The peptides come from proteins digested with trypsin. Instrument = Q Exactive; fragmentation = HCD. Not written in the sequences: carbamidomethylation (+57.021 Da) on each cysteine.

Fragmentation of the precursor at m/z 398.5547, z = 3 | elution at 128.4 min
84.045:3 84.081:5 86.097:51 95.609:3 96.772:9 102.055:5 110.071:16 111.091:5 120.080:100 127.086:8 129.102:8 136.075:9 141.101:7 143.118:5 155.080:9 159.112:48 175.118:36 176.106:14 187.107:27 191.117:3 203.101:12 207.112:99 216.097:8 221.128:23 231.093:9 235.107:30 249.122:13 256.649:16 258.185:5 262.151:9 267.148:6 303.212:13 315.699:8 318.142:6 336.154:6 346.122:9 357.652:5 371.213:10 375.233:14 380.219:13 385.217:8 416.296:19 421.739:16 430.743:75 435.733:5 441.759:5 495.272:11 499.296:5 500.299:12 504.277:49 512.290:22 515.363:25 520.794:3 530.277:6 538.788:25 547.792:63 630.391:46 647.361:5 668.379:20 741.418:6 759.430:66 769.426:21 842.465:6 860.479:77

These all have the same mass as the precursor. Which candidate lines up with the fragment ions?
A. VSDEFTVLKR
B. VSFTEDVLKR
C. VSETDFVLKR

VSFTEDVLKR, labeled B.

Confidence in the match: almost certain
Interpreted peaks: {"175.118": "y1", "303.212": "y2", "416.296": "y3", "515.363": "y4", "258.185": "y4++", "630.391": "y5", "315.699": "y5++", "759.430": "y6", "380.219": "y6++", "860.479": "y7", "430.743": "y7++", "504.277": "y8++", "547.792": "y9++", "187.107": "b2", "741.418": "y6-H2O", "371.213": "y6-H2O++", "842.465": "y7-H2O", "421.739": "y7-H2O++", "495.272": "y8-H2O++", "538.788": "y9-H2O++", "159.112": "a2", "207.112": "SF-CO internal", "221.128": "FT-CO internal", "235.107": "SF internal", "249.122": "FT internal", "318.142": "SFT-H2O internal", "336.154": "SFT internal", "346.122": "TED internal", "84.045": "imm. E-H2O", "84.081": "imm. K-NH3", "86.097": "imm. L/I", "102.055": "imm. E", "120.080": "imm. F"}